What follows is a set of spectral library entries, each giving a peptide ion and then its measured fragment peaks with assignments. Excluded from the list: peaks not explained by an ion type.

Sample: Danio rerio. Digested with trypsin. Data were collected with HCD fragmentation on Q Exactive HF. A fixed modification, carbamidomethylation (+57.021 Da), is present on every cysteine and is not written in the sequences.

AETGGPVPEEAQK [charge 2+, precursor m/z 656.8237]
129.102 33 y1-H2O
130.086 8 y1-NH3
147.113 19 y1
173.092 15 a2
201.088 28 b2
212.103 7 internal-GGP
457.244 9 y4-H2O
647.813 9 precursor-H2O++
701.349 100 y6
800.419 8 y7
897.461 21 y8
954.486 14 y9
1011.515 15 y10
1112.550 13 y11
Assignment confidence: confident

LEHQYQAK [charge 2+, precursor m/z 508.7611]
110.072 42 immonium H
129.103 79 y1-H2O
130.087 33 y1-NH3
147.113 93 y1
215.139 31 a2
218.151 18 y2
243.134 10 b2
380.194 19 b3
387.699 100 y6++
443.215 20 y7-H2O++
452.221 11 y7++
490.247 13 b4-H2O
491.226 56 b4-NH3
620.307 15 y5-NH3
637.333 32 y5
671.314 11 b5
774.391 34 y6
Assignment confidence: confident

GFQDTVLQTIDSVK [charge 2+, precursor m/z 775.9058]
120.081 100 immonium F
129.103 27 y1-H2O
147.113 32 y1
177.103 47 a2
201.123 14 internal-TV
205.097 17 b2
216.098 15 internal-QD-CO
244.093 20 internal-QD
333.156 14 b3
333.213 18 y3
448.241 20 y4
561.325 15 y5
662.373 31 y6
664.855 18 y12-H2O++
773.407 16 y7-NH3
903.516 94 y8
1002.588 41 y9
1218.663 45 y11
Assignment confidence: confident